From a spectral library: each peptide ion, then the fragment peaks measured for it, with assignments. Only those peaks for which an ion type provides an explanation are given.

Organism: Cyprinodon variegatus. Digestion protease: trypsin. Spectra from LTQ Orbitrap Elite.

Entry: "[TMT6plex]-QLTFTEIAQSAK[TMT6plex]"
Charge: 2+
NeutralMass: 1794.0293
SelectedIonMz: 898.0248
x: [230.170, 358.229, 949.519, 572.361, 330.234, 471.313, 376.275, 733.439, 820.476, 534.344, 447.312, 443.319, 1062.598, 719.429, 662.401, 1076.610, 921.523, 846.520, 931.508, 544.367, 1223.688, 975.560]
y: [999, 664, 295, 274, 263, 257, 240, 184, 159, 137, 119, 98, 91, 80, 78, 76, 66, 59, 57, 47, 46, 45]
assignment: ["whole tag", "b1", "b6", "b3", "a1", "b2", "y1", "y5", "b5", "y3", "y2", "a2", "b7", "b4", "y4", "y8", "a6", "y6", "b6-18", "a3", "y9", "y7"]
Reliability: confident

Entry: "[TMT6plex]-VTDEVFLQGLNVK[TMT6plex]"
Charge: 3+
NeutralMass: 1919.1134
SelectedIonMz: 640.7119
x: [674.356, 773.423, 920.492, 120.081, 376.276, 545.313, 230.170, 589.387, 759.492, 475.344, 745.430, 329.240, 301.243, 646.359, 892.495, 299.171, 1033.570, 702.469, 101.071, 186.087]
y: [999, 967, 597, 593, 404, 361, 356, 346, 326, 194, 169, 150, 135, 117, 97, 81, 76, 65, 63, 51]
assignment: ["b4", "b5", "b6", "imm. F", "y1", "b3", "whole tag", "y3", "y5", "y2", "a5", "b1", "a1", "a4", "a6", "internal LQG", "b7", "y4", "imm. Q", "internal QG"]
Reliability: confident

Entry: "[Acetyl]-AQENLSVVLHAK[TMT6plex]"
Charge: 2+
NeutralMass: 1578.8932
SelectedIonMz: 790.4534
x: [584.372, 242.114, 447.313, 376.276, 697.456, 371.156, 230.170, 101.071, 258.109, 110.071, 114.055, 796.524, 485.199, 598.283, 982.626, 214.119, 187.108, 895.595, 372.151, 286.176, 244.093, 251.150, 354.142, 350.219, 209.103, 228.134]
y: [999, 975, 968, 540, 517, 437, 426, 363, 335, 302, 281, 267, 179, 173, 145, 137, 100, 97, 90, 80, 76, 76, 72, 69, 67, 62]
assignment: ["y3", "b2", "y2", "y1", "y4", "b3", "whole tag", "imm. Q", "internal QE", "imm. H", "b1", "y5", "b4", "b5", "y7", "a2", "internal SV", "y6", "internal QEN", "internal SVV", "internal EN", "internal LH", "internal QEN-18", "internal VLH", "internal HA", "internal NL"]
Reliability: confident

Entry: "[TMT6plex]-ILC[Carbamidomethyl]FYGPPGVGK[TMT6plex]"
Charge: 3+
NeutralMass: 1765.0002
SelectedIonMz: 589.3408
x: [616.369, 686.439, 230.170, 433.297, 983.522, 136.076, 343.255, 763.437, 456.340, 735.445, 120.081, 926.502, 155.082, 315.261, 392.250, 532.365, 376.276]
y: [999, 892, 627, 619, 541, 520, 446, 438, 404, 234, 214, 195, 150, 148, 124, 115, 115]
assignment: ["b3", "y5", "whole tag", "y2", "b6", "imm. Y", "b1", "b4", "b2", "a4", "imm. F", "b5", "internal GP", "a1", "y6^2+", "y3", "y1"]
Reliability: confident

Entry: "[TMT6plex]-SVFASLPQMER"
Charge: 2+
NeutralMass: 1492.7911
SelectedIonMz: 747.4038
x: [230.170, 175.119, 721.409, 317.202, 416.271, 634.375, 563.338, 643.285, 703.395, 660.314, 357.160, 120.081, 289.208, 834.492, 101.071, 816.476, 418.176]
y: [999, 412, 394, 299, 240, 232, 184, 181, 173, 170, 133, 124, 123, 112, 101, 95, 92]
assignment: ["whole tag", "y1", "b5", "b1", "b2", "b4", "b3", "y5-17", "b5-18", "y5", "internal PQM", "imm. F", "a1", "b6", "imm. Q", "b6-18", "y3-17"]
Reliability: confident